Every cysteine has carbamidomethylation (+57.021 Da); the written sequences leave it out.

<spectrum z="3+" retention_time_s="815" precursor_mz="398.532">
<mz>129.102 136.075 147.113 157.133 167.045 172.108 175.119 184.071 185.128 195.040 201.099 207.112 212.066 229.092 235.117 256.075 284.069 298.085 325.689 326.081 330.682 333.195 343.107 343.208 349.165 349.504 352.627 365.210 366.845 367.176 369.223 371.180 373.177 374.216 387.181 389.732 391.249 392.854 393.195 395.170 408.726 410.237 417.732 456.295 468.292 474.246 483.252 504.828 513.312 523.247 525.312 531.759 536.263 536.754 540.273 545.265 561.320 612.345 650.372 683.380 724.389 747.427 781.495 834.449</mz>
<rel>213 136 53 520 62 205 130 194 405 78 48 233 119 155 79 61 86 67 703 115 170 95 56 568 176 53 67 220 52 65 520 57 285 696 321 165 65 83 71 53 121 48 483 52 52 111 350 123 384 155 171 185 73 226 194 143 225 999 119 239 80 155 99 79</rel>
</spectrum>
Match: NNMSPHGIPAR
Confidence: 0.99
Other contenders: none
Formula: C49H80N18O15S; Explained intensity: 41%; Bonds covered: 9 of 10; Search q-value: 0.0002; Organism: Mus musculus
Fragment matches: 172.108 y(3)(2+), 175.119 y(1), 201.099 a(2), 212.066 b(2)-17, 229.092 b(2), 235.117 internal-PH, 325.689 y(6)(2+), 343.107 b(3)-17, 343.208 y(3), 374.216 y(7)(2+), 392.854 parent-17(3+), 408.726 y(8)-18(2+), 417.732 y(8)(2+), 456.295 y(4), 474.246 y(9)-18(2+), 483.252 y(9)(2+), 513.312 y(5), 531.759 y(10)-17(2+), 540.273 y(10)(2+), 650.372 y(6), 747.427 y(7), 834.449 y(8)

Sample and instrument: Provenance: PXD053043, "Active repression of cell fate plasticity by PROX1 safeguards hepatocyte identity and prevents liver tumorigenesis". The sample was taken from Mus musculus. Sample conditions: strain: C57BL/6N; extract: nuclear lysate immunoprecipitation. Protease for the digest: trypsin. The instrument in this experiment was Orbitrap Exploris 480; ions were fragmented by HCD.